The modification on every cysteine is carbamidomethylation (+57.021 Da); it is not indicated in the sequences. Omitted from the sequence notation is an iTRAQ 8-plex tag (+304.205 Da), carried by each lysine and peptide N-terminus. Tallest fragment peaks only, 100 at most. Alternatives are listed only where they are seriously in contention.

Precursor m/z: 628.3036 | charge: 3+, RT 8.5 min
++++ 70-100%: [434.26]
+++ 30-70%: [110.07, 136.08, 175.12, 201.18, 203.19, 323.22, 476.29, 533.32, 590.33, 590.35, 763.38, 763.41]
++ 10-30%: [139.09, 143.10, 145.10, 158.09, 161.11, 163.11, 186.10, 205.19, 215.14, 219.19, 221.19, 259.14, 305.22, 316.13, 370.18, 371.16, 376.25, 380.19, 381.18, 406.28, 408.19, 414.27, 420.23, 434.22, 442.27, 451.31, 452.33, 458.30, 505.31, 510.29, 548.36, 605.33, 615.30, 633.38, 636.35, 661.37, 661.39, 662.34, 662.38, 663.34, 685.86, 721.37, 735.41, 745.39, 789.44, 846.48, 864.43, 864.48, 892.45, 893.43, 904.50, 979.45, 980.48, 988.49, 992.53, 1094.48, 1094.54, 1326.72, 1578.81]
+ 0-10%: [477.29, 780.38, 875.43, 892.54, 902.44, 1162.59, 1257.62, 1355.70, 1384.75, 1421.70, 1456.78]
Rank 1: EVGAQDSETGESLTR
Conf.: very high
Other contenders: n/a
Mods: only the fixed ones; Mass error: -17.7 ppm; Matched intensity: 27%; Cleavages seen: 10 of 14; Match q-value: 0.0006; Measured neutral mass: 1881.889 Da; Residues the ladder does not order: E8-T9, E11-T14
Annotation: 175.12 [y1 +R] | 605.33 [y5] | 662.34 [y6 +G] | 892.45 [y8 +ET] | 979.45 [y9 +S] | 1094.48 [y10 +D] | 434.26 [b1 +E] | 533.32 [b2 +V] | 590.35 [b3 +G] | 661.39 [b4 +A] | 789.44 [b5 +Q] | 158.09 [y1-NH3] | 259.14 [y2-NH3] | 745.39 [y7-H2O] | 305.22 [intact tag]

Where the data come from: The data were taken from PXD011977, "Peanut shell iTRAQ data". The sample analysed here came from Arachis hypogaea. Digestion of the proteins employed trypsin. MS used: TripleTOF 5600.